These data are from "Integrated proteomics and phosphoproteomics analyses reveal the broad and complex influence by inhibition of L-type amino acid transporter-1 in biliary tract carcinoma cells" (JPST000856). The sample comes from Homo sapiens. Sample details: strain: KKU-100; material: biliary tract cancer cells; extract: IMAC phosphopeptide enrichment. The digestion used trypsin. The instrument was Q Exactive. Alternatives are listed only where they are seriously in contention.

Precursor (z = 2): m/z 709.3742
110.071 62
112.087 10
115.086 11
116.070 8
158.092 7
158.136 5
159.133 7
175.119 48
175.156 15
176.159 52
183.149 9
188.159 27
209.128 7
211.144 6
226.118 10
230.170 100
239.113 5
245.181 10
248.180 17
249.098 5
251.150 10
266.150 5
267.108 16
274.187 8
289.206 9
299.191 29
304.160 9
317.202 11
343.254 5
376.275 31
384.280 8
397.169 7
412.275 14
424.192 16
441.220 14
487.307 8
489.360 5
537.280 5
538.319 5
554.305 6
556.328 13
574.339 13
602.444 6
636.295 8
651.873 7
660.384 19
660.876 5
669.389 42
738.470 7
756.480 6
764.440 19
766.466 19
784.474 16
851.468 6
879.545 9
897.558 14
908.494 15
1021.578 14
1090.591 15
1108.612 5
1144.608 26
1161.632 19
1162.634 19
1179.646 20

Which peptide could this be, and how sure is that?
[TMT6plex]-S[Phospho]LGSPLLHER
Conf.: high

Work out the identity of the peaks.
* 175.119 = y1
* 304.160 = y2
* 441.220 = y3
* 554.305 = y4
* 764.440 = y6
* 851.468 = y7
* 908.494 = y8
* 1021.578 = y9
* 397.169 = b1
* 158.092 = y1-NH3
* 424.192 = y3-NH3
* 537.280 = y4-NH3
* 412.275 = b2-H3PO4
* 556.328 = b4-H3PO4
* 636.295 = b4-H2O
* 766.466 = b6-H3PO4
* 879.545 = b7-H3PO4
* 660.384 = p-H3PO4++
* 110.071 = immonium H
* 112.087 = immonium R-NH3
* 230.170 = whole tag

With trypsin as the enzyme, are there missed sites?
Missed cleavages: none.

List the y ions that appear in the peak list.
y1, y2, y3, y4, y6, y7, y8 and y9.